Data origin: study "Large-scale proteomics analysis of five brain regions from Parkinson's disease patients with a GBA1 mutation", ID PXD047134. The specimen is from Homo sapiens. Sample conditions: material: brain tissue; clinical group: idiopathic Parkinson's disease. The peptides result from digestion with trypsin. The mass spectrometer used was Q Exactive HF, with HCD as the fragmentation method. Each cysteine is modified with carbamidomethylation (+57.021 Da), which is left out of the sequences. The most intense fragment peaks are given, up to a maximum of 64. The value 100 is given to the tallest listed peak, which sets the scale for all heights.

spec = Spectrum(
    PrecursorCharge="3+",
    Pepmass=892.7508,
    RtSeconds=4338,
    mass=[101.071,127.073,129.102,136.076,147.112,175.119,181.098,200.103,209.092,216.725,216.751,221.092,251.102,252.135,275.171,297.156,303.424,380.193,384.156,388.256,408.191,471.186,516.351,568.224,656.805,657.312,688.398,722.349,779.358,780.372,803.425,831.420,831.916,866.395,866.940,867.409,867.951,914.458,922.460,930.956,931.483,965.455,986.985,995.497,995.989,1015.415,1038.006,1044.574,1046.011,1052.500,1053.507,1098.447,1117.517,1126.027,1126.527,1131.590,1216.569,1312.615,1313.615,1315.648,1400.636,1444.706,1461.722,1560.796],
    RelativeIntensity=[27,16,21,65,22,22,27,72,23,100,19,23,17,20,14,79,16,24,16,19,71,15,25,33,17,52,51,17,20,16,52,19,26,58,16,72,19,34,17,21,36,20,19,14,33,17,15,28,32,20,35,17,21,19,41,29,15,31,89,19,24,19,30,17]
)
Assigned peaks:
147.112: y1 +K
275.171: y2 +Q
388.256: y3 +L
516.351: y4 +K
688.398: y6 +GD
803.425: y7 +N[Deamidated]
931.483: y8 +Q
1044.574: y9 +L
1131.590: y10 +S
1461.722: y13 +DTN
1560.796: y14 +V
831.420: y15++ +T
866.940: y16++ +A
930.956: y17++ +Q
995.497: y18++ +E
1046.011: y19++ +T
1126.027: y20++ +C
1015.415: b9
129.102: y1-H2O
914.458: y8-NH3
1444.706: y13-NH3
722.349: y13-H2O++
922.460: y17-NH3++
986.985: y18-NH3++
1117.517: y20-NH3++
1216.569: y22-H2O++
209.092: b2-H2O
408.191: b4-H2O
568.224: b5-H2O
1098.447: b10-H2O
297.156: int PAQ
101.071: imm. Q
831.916: y15++ isotope
1126.527: y20++ isotope
Candidate sequences:
#1 EPAQCTEQATVDTNSLQN[Deamidated]GDKLQK, 99%
Mods: deamidation on N18 | Molecular formula: C108H178N32O45S | Theoretical neutral mass: 2675.2345 Da | Error: -1.4 ppm | Explained intensity: 49% | Source protein: Breast carcinoma-amplified sequence 1 (BCAS1, O75363) | Taxon: Homo sapiens | Neutral mass: 2675.231 Da